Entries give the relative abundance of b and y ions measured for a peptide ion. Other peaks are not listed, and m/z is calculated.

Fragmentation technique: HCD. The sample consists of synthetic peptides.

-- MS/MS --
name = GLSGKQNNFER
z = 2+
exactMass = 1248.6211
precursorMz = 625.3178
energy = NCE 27
(171.11,11) = b2
(175.12,11) = y1
(468.24,11) = y7²⁺
(496.75,33) = y8²⁺
(540.27,100) = y9²⁺
(679.32,22) = y5
(807.37,56) = y6
(992.49,11) = y8
(1079.52,22) = y9

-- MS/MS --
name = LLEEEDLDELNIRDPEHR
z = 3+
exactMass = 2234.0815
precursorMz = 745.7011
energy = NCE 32
(175.12,17) = y1
(227.18,43) = b2
(312.18,30) = y2
(356.22,9) = b3
(405.20,1) = y6²⁺
(461.75,2) = y7²⁺
(485.26,3) = b4
(518.77,4) = y8²⁺
(538.27,100) = y4
(575.31,11) = y9²⁺
(639.83,34) = y10²⁺
(653.30,3) = y5
(697.34,26) = y11²⁺
(753.89,35) = y12²⁺
(811.40,34) = y13²⁺
(875.92,32) = y14²⁺
(940.44,47) = y15²⁺
(1004.96,81) = y16²⁺
(1061.51,13) = y17²⁺

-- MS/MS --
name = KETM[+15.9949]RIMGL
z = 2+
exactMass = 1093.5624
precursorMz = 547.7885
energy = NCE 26
(132.10,11) = y1
(189.12,15) = y2
(258.14,12) = b2
(320.16,13) = y3
(453.73,74) = b7²⁺
(482.24,31) = b8²⁺
(589.35,9) = y5
(736.38,11) = y6
(775.41,16) = b6
(837.43,93) = y7
(966.47,100) = y8

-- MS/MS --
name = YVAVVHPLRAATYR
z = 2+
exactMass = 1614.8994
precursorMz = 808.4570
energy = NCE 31
(175.12,100) = y1
(334.18,100) = b3
(433.24,100) = b4
(669.37,50) = b6

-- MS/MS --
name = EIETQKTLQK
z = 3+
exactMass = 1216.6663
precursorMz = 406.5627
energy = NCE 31
(147.11,61) = y1
(243.13,8) = b2
(275.17,24) = y2
(309.20,12) = y5²⁺
(373.23,12) = y6²⁺
(388.26,24) = y3
(423.76,100) = y7²⁺
(488.28,66) = y8²⁺
(489.30,71) = y4
(544.82,7) = y9²⁺
(617.40,64) = y5
(745.46,17) = y6
(846.50,5) = y7

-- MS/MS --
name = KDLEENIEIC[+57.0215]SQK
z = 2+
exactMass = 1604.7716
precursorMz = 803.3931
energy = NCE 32
(147.11,39) = y1
(244.13,37) = b2
(357.21,20) = b3
(362.20,51) = y3
(486.26,14) = b4
(522.23,100) = y4
(615.30,14) = b5
(635.32,48) = y5
(729.34,17) = b6
(739.35,47) = y12²⁺
(764.36,73) = y6
(842.43,18) = b7
(877.44,18) = y7
(971.47,63) = b8
(991.49,52) = y8
(1084.55,20) = b9
(1120.53,51) = y9
(1249.57,41) = y10
(1362.66,35) = y11
(1477.68,32) = y12

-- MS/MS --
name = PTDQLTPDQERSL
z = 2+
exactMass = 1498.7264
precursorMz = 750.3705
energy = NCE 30
(199.11,17) = b2
(314.13,21) = b3
(375.24,4) = y3
(442.19,29) = b4
(504.28,3) = y4
(555.28,23) = b5
(632.34,15) = y5
(656.33,10) = b6
(684.82,7) = b12²⁺
(747.36,8) = y6
(844.42,100) = y7
(945.46,65) = y8
(1058.55,20) = y9
(1186.61,4) = y10
(1301.63,19) = y11
(1402.68,8) = y12